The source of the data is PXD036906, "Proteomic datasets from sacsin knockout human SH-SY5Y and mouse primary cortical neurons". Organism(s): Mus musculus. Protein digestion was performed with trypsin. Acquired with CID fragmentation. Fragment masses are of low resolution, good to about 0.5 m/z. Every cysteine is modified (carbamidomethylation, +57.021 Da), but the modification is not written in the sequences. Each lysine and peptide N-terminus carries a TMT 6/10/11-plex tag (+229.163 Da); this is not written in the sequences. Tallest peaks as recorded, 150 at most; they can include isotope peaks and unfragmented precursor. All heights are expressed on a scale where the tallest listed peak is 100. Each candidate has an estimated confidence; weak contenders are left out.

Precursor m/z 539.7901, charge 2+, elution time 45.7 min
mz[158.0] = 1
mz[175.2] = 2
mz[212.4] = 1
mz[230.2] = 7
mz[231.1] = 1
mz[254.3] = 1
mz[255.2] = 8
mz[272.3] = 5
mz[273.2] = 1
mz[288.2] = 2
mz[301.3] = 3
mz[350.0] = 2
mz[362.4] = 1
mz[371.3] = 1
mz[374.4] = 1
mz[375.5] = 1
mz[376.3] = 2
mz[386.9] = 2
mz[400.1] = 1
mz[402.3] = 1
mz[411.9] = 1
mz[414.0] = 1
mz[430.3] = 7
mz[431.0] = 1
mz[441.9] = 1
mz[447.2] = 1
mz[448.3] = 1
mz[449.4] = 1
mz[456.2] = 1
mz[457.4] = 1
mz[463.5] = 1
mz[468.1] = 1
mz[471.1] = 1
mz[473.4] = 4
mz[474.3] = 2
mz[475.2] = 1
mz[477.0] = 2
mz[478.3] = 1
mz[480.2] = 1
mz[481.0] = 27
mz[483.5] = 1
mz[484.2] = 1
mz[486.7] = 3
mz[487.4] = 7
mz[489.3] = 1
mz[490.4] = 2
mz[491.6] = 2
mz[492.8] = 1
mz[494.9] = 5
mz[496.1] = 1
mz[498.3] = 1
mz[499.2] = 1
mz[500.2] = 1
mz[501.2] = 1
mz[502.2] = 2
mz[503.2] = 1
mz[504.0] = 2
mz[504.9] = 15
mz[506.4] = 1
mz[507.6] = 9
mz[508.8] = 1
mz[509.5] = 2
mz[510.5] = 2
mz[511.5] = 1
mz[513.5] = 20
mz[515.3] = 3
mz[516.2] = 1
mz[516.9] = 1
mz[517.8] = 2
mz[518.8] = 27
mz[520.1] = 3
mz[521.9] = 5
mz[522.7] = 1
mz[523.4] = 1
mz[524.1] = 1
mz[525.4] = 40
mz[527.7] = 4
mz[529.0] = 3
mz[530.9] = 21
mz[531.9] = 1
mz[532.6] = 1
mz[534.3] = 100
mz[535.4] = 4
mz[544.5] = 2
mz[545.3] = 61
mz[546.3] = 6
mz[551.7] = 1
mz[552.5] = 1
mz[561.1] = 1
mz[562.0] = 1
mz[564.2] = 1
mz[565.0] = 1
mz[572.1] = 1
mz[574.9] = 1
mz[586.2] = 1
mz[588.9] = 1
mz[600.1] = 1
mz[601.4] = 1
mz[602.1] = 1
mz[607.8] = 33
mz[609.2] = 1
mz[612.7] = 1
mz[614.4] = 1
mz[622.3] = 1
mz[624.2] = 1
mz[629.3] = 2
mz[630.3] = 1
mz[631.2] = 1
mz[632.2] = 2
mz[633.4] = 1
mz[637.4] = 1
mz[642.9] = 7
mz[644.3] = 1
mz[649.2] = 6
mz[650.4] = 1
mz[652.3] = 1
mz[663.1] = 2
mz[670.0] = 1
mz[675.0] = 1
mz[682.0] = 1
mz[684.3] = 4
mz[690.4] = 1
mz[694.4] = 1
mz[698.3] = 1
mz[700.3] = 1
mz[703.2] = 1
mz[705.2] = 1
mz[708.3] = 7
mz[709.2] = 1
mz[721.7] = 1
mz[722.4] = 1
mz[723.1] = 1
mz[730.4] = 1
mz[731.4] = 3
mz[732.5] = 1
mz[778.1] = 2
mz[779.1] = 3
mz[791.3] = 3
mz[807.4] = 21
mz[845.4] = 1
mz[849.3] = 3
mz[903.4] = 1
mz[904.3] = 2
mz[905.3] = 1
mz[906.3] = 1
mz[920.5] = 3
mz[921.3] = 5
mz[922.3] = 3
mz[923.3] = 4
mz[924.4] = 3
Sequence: AEDYVPR (confidence 0.99)
Theoretical neutral mass: 1077.5658 Da
Explained intensity: 42%
Bond coverage: 6 of 6
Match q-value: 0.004
Termini: one end was not made by the enzyme
Order taken from the database: none
Annotated peaks: 534.3: y4; 545.3: b3; 530.9: parent-18^2+; 807.4: b5; 255.2: y2-17; 430.3: b2; 708.3: b4; 546.3: b3 isotope; 649.2: y5; 272.3: y2; 535.4: y4 isotope; 301.3: b1; 904.3: b6; 175.2: y1; 709.2: b4 isotope; 650.4: y5 isotope; 905.3: b6 isotope